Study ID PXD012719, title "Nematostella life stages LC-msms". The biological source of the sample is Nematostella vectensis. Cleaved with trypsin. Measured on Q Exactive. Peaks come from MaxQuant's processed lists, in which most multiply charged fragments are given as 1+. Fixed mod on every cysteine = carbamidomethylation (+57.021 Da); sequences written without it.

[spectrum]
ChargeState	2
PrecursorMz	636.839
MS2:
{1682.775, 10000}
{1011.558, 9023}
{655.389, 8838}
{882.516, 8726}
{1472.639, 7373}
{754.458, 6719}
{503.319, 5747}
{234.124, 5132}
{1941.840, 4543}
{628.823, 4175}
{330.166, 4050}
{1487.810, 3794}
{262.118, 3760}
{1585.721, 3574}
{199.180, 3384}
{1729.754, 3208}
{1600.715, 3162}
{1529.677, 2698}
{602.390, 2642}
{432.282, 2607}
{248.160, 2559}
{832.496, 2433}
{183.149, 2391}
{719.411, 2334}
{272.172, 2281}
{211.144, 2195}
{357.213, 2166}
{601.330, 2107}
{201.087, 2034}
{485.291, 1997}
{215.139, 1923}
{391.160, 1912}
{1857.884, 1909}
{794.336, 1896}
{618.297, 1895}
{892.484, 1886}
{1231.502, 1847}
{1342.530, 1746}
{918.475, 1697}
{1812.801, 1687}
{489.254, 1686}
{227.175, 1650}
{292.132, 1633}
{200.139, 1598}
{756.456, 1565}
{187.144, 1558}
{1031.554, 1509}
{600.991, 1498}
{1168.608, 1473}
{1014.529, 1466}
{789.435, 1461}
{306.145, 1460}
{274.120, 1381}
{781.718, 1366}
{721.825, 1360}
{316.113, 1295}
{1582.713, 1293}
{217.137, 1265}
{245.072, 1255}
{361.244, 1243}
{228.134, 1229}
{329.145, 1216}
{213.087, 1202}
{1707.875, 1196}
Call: NFEGAVGINVPR
Conf.: very high
Elemental formula: C56H89N17O17; Theoretical neutral mass: 1271.6622 Da; Explained intensity: 27%; Bonds covered: 5 of 11; Protein's organism: Nematostella vectensis; Observed mass: 1271.663 Da
Assigned peaks: y2 = 272.17 | y6 = 655.39 | y7 = 754.46 | y9 = 882.52 | y10 = 1011.56 | b2 = 262.12 | b3 = 391.16 | a2 = 234.12 | internal GAV = 228.13